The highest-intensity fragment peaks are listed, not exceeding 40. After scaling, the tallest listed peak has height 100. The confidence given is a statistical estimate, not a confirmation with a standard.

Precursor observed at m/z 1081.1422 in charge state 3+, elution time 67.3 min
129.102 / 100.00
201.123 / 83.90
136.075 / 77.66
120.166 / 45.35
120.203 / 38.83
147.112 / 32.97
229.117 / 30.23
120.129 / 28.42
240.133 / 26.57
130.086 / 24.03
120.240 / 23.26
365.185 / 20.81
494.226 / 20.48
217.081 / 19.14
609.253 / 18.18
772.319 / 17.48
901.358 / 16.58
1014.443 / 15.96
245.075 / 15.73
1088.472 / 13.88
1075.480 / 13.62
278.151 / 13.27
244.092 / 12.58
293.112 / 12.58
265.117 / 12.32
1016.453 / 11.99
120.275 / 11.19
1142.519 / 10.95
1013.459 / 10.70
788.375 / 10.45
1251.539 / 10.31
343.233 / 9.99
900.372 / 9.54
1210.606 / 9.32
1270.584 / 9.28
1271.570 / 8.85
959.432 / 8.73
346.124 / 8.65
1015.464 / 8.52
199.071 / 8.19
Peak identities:
147.112 → y1+ +K
278.151 → y2+ +M
365.185 → y3+ +S
494.226 → y4+ +E
609.253 → y5+ +N(deam)
772.319 → y6+ +Y
901.358 → y7+ +E
1014.443 → y8+ +I
1271.570 → y10+ +EK
229.117 → b2+ +DL
959.432 → b8+
1088.472 → b9+ +E
1251.539 → b10+ +Y
129.102 → y1-H2O+
130.086 → y1-NH3+
201.123 → a2+
199.071 → TD-H2O internal
217.081 → TD internal
244.092 → NE internal
245.075 → DE internal
265.117 → EY-CO internal
293.112 → EY internal
346.124 → TDE internal
136.075 → immonium Y
Peptide: DLTDEEKQEYLNEYEAEKIEYN(deam)ESMK (very high, 99%)
Mods: deamidation on N22; Molecular formula: C139H209N31O56S; Mass error: -4.1 ppm; Source protein: SWI/SNF-related matrix-associated actin-dependent regulator of chromatin subfamily E member 1 (SMARCE1, Q969G3); Taxon: Homo sapiens; Order not shown by the fragments: D1-L2, T3-Q8, L11-A16, E17-K18

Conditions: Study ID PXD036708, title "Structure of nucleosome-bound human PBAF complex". The sample originates from Homo sapiens. Recorded for this sample: strain: Expi293F; material: purified recombinant PBAF complex bound to acetylated nucleosome; treatment: DSS cross-linking with ADP-BeF3. Proteins were digested with trypsin. Fragmentation: HCD; instrument: Q Exactive.